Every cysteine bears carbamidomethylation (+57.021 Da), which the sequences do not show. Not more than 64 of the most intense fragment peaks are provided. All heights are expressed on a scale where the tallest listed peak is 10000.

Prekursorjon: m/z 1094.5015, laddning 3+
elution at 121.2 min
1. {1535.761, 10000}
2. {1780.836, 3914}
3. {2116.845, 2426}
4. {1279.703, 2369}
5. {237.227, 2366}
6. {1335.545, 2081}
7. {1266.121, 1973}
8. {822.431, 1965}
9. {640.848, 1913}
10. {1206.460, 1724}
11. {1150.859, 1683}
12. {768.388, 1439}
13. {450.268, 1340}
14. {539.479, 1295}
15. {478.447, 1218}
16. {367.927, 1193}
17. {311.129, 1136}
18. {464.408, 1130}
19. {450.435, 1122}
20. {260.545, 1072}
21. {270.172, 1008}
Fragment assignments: 822.431: y7 | 1535.761: y14 | 768.388: y14++
ID: TSGCSGMAYVLEFVDEPTAEDTVFEDKGVK
Conf.: weak, 60%
Neutral mass: 3280.483 Da

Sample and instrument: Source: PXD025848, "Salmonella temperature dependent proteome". Organism of origin: Salmonella enterica subsp. enterica serovar Typhimurium str. 14028S. Experimental condition: strain: 14028s (NCTC 12023); genotype: wild type; material: whole cell lysate; treatment: growth temperature 20 °C; medium: LB medium. Digestion was done with trypsin. Instrument: Q Exactive.